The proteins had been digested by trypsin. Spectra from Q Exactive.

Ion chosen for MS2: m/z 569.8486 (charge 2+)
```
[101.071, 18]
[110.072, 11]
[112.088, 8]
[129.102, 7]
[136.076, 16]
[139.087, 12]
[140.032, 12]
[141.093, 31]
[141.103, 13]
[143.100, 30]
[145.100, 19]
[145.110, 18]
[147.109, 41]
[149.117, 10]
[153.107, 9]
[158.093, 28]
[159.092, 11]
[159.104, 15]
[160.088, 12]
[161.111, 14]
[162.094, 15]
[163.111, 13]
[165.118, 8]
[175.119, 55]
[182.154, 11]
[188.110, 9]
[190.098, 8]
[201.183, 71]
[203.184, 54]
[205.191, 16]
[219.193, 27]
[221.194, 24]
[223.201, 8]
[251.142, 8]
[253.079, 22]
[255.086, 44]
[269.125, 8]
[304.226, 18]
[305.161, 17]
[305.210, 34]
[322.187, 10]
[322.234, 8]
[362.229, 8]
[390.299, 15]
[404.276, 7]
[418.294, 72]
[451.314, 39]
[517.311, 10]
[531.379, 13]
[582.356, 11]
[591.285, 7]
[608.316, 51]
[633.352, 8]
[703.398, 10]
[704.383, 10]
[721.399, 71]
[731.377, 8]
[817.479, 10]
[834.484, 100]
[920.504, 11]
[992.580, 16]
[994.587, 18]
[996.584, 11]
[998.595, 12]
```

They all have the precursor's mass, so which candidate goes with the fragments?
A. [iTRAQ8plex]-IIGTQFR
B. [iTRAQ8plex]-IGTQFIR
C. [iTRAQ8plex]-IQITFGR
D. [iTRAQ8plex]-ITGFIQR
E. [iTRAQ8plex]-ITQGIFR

The answer is A.

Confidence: 90%
Annotation:
m/z 101.071: Q immonium
m/z 112.088: R-NH3 immonium
m/z 158.093: y1-NH3
m/z 175.119: y1
m/z 305.161: y2-NH3
m/z 305.210: cleaved tag
m/z 322.187: y2
m/z 390.299: a1
m/z 418.294: b1
m/z 531.379: b2
m/z 591.285: y5-NH3
m/z 608.316: y5
m/z 721.399: y6